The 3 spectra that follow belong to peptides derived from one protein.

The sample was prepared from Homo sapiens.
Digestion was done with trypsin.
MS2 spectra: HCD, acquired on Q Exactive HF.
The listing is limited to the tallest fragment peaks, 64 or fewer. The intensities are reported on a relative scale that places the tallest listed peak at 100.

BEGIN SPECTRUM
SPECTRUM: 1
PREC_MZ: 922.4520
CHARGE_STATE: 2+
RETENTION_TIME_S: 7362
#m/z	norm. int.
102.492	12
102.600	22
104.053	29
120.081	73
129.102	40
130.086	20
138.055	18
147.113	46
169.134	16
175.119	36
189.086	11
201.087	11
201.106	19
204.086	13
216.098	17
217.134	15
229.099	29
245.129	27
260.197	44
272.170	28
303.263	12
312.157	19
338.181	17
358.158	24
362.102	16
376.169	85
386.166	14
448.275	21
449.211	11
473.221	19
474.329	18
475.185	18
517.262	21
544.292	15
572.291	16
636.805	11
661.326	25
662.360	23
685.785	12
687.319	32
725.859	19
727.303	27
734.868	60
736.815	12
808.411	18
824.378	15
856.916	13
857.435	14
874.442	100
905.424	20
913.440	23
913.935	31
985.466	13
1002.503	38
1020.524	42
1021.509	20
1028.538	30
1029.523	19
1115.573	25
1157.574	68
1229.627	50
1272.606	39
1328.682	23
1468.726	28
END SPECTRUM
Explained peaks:
147.113 y1 +K
260.197 y2 +L
474.329 y4 +TL
1020.524 y10
1157.574 y11 +H
1272.606 y12 +N[+0.9840]
636.805 y12++
1468.726 y14 +PV
734.868 y14++
808.411 y15++ +F
229.099 b2 +MP
376.169 b3 +F
473.221 b4 +P
572.291 b5 +V
687.319 b6 +N[+0.9840]
824.378 b7 +H
685.785 b13++
129.102 y1-H2O
130.086 y1-NH3
874.442 y8-H2O
1002.503 y10-H2O
725.859 y14-H2O++
358.158 b3-H2O
727.303 b14-H2O++
201.106 a2
544.292 a5
913.440 parent-H2O++
913.935 parent-NH3++
216.098 internal GAS
217.134 internal PF-CO
245.129 internal PF
312.157 internal PVN[+0.9840]
449.211 internal PVN[+0.9840]H
104.053 M immonium
120.081 F immonium
Top candidate: MPFPVN[+0.9840]HGASSEDTLLK
Reliability: 99%
Other contenders: none close

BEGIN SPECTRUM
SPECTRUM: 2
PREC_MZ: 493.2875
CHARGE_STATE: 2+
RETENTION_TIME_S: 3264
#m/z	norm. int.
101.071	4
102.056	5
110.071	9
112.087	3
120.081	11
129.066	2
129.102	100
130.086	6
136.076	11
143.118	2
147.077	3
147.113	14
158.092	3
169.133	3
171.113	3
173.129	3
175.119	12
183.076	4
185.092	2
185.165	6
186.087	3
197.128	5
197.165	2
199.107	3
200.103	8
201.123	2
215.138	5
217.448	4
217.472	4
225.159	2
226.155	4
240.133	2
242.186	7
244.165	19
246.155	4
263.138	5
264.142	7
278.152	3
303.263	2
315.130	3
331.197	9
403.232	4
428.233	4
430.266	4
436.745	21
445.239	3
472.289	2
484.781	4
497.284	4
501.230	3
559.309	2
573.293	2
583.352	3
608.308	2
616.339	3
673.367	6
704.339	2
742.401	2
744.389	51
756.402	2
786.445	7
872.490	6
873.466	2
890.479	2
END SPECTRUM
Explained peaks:
147.113 y1 +K
244.165 y2 +P
331.197 y3 +S
430.266 y4 +V
559.309 y5 +E
744.389 y7 +GQ
872.490 y8 +K
436.745 y8++
242.186 b2 +LK
129.102 y1-H2O
130.086 y1-NH3
226.155 y2-H2O
428.233 y8-NH3++
225.159 b2-NH3
315.130 internal GQE
101.071 Q immonium
102.056 E immonium
Top candidate: LKGQEVSPK
Reliability: 99%
Other contenders: none close

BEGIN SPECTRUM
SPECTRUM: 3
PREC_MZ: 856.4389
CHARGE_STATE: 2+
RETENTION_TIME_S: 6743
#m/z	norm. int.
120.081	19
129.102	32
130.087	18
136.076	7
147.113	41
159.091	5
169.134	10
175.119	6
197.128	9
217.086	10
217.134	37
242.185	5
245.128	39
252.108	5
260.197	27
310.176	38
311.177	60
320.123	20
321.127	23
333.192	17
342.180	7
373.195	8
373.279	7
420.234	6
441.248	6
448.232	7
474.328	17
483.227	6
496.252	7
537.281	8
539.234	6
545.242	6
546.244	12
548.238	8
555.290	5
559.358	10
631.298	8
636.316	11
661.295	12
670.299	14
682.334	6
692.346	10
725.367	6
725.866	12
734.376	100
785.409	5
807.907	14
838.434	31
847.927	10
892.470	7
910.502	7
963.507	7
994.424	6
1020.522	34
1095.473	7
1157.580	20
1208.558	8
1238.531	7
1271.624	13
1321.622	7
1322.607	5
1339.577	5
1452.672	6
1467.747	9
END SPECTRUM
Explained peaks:
147.113 y1 +K
260.197 y2 +L
373.279 y3 +L
474.328 y4 +T
892.470 y8
963.507 y9 +A
1020.522 y10 +G
1157.580 y11 +H
1271.624 y12 +N
636.316 y12++
1467.747 y14 +PV
734.376 y14++
807.907 y15++ +F
245.128 b2 +PF
342.180 b3 +P
441.248 b4 +V
555.290 b5 +N
692.346 b6 +H
1238.531 b12
1339.577 b13 +T
670.299 b13++
1452.672 b14 +L
129.102 y1-H2O
130.087 y1-NH3
242.185 y2-H2O
725.367 y14-H2O++
725.866 y14-NH3++
537.281 b5-H2O
661.295 b13-H2O++
217.134 a2
847.927 parent-NH3++
169.134 internal PV-CO
197.128 internal PV
252.108 internal NH
448.232 internal PVNH
120.081 F immonium
Top candidate: PFPVNHGASSEDTLLK
Reliability: 99%
Other contenders: none close

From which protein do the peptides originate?
Ubiquitin carboxyl-terminal hydrolase isozyme L1 (UCHL1, P09936).

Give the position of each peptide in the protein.
LKGQEVSPK (70-78), MPFPVNHGASSEDTLLK (179-195), PFPVNHGASSEDTLLK (180-195).

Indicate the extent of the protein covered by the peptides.
Residues covered: 26; residues in the protein: 223; coverage: 12%.